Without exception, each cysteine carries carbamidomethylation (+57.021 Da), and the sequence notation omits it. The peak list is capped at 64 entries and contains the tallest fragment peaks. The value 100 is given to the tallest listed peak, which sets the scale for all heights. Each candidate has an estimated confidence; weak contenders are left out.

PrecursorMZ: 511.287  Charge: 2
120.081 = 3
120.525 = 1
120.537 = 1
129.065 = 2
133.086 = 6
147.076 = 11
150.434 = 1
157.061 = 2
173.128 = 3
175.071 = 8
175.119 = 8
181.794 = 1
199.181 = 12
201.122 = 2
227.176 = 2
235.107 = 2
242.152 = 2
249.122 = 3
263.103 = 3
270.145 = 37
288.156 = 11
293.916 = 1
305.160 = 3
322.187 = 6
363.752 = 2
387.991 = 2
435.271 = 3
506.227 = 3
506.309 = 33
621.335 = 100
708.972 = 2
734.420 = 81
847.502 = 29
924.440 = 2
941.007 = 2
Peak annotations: 621.335: y5+ | 734.420: y6+ | 270.145: b3-H2O+ | 506.309: y4+ | 847.502: y7+ | 199.181: internal LI-CO | 147.076: a2+ | 288.156: b3+ | 175.119: y1+ | 175.071: b2+ | 322.187: y2+ | 305.160: y2-NH3+ | 173.128: internal SL-CO | 435.271: y3+ | 120.081: imm. F | 157.061: b2-H2O+ | 201.122: internal SL | 227.176: internal LI
Proposed sequence: SSLIN(+0.98)ALFR
Confidence: confident, 99%
Runners-up: -
Mods: deamidation on N5 | Molecular formula: C46H76N12O14 | Calculated monoisotopic mass: 1020.5604 Da | Backbone bonds with an ion: 7 of 8 | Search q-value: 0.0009 | Measured neutral mass: 1020.559 Da | Order not fixed by the main ion series: none

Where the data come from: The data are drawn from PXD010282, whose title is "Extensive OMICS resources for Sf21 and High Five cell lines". Species in the dataset: Spodoptera frugiperda and Trichoplusia ni. Sample details: strain: High Five; material: cells; extract: tryptic peptides, high pH reversed-phase prefractionated; method: MaxQuant Andromeda peak list, HCD FTMS. Digestion of the proteins employed trypsin. Where isotope peaks gave a fragment's charge, it was converted to its singly charged m/z.